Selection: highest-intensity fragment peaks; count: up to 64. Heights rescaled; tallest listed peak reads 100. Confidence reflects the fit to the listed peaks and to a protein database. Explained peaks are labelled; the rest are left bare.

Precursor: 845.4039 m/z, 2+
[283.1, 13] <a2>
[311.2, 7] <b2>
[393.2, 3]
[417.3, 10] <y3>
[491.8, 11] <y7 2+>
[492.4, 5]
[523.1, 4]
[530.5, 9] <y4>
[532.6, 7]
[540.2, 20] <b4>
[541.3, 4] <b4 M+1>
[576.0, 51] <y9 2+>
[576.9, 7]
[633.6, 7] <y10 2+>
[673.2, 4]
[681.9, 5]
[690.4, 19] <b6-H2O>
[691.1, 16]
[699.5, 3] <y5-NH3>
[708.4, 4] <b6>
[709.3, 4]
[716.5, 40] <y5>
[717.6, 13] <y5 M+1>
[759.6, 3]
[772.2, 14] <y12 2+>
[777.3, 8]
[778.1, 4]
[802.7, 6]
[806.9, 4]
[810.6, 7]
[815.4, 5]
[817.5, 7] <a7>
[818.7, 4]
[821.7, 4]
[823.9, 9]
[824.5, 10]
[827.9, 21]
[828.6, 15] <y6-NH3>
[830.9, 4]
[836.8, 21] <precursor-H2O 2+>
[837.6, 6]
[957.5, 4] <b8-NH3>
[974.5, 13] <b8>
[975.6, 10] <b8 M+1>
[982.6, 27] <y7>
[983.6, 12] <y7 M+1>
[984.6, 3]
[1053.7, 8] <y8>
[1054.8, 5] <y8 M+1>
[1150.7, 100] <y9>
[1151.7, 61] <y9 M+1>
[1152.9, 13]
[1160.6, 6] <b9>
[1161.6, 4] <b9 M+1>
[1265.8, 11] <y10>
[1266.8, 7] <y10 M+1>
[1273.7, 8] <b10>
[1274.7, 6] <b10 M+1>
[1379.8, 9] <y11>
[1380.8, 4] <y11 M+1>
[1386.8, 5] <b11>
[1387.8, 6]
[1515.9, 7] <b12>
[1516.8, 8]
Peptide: FYNDPAHEWILER
How sure: confident
Calculated mass: 1688.7947 Da; Precursor mass error: -0.9 ppm; Intensity explained: 76%; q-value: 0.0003; Taxon: Bacillus subtilis; Measured neutral mass: 1688.793 Da

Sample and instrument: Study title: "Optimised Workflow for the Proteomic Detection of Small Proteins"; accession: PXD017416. The sample under study is from Bacillus subtilis subsp. subtilis str. 168. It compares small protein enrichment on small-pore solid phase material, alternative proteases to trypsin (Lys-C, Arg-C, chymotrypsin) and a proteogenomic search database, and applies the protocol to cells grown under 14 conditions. The sample: strain: 168 trp+; material: cells; extract: Lys-C digest; method: LTQ Orbitrap Elite, CID. The proteins underwent trypsin digestion. For these spectra the fragmentation method was CID. Fragments were measured at unit resolution, so match them within 0.5 m/z.